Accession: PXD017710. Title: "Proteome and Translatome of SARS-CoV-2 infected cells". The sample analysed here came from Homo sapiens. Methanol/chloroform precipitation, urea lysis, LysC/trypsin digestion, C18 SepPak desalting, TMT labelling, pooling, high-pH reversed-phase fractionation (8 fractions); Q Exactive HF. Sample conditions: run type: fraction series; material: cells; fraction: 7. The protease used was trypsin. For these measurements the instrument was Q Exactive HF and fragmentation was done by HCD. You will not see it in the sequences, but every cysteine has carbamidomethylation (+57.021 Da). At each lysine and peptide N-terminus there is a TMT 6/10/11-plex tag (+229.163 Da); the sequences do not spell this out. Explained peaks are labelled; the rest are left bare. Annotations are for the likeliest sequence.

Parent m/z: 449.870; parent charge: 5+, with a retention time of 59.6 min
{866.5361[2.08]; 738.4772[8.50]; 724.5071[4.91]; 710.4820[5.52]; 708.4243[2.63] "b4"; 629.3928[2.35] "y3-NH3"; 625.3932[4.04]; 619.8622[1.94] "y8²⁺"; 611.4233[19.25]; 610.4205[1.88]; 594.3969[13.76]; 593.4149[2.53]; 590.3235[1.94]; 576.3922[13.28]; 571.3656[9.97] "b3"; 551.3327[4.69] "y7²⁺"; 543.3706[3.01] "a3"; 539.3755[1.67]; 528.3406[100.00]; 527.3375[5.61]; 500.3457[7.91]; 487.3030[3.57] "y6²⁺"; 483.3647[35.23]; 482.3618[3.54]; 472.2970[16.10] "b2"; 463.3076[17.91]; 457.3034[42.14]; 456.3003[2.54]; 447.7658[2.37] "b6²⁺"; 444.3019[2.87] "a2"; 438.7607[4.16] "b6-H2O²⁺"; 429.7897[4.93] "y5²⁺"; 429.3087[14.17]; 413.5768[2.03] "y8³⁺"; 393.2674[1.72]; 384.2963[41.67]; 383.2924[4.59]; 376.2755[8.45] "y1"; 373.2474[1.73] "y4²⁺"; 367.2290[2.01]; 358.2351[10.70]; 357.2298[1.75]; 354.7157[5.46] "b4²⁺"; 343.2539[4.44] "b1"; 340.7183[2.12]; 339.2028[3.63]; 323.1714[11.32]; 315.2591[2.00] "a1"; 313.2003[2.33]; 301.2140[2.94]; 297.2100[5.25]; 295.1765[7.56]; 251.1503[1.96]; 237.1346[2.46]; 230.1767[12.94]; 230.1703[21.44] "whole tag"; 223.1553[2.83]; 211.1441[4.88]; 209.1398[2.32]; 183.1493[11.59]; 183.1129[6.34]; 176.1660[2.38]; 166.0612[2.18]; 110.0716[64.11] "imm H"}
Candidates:
  LEVHVSLHQDLVNRK (almost certain)
Mods: only the fixed ones
Theoretical neutral mass: 2244.3108 Da
Explained intensity: 27%
Cleavages seen: 11 of 14
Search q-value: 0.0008
Taxon: Homo sapiens
Precursor neutral mass: 2244.314 Da
Residues whose order the peaks leave open: V5-S6, V12-R14